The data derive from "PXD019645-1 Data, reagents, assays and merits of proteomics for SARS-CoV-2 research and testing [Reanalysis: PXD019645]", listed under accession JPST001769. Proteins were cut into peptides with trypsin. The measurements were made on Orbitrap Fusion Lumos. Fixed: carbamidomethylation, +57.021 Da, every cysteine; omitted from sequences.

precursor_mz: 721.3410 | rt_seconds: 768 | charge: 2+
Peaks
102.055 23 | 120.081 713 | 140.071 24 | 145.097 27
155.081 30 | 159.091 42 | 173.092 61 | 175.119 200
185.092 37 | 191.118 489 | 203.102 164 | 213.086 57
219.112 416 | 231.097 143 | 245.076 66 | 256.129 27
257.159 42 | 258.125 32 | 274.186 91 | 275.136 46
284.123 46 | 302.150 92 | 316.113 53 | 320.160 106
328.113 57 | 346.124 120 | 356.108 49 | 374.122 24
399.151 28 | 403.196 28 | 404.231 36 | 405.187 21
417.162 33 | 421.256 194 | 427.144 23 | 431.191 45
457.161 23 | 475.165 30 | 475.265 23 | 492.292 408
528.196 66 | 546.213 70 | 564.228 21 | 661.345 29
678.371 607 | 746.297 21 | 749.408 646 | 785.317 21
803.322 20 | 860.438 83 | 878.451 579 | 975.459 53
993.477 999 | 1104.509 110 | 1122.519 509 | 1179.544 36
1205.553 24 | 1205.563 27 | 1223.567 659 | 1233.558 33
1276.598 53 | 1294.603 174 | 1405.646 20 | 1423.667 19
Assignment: FATEDEAWAFVR [0.99]
PTMs: none
Formula: C67H92N16O20
Calculated mass: 1440.6674 Da
Error: +0.0 ppm
Measured neutral mass: 1440.667 Da
Stretches of unproven order: none
Matched peaks: E immonium 102.055, F immonium 120.081, int AT-CO 145.097, int AT-H2O 155.081, W immonium 159.091, int AT 173.092, y(1) 175.119, a(2) 191.118, int TE-CO 203.102, int TE-H2O 213.086, b(2) 219.112, int TE 231.097, int ED 245.076, y(2)-NH3 257.159, int AW 258.125, y(2) 274.186, b(3)-H2O 302.150, int DEA 316.113, b(3) 320.160, int TED-H2O 328.113, int TED 346.124, y(3)-NH3 404.231, int ATED 417.162, y(3) 421.256, b(4)-H2O 431.191, int TEDE 475.165, y(4)-NH3 475.265, y(4) 492.292, b(5)-H2O 546.213, b(5) 564.228, y(5)-NH3 661.345, y(5) 678.371, b(7)-H2O 746.297, y(6) 749.408, y(7)-H2O 860.438, y(7) 878.451, y(8)-H2O 975.459, y(8) 993.477, y(9)-H2O 1104.509, y(9) 1122.519, y(10)-H2O 1205.563, y(10) 1223.567, y(11)-H2O 1276.598, y(11) 1294.603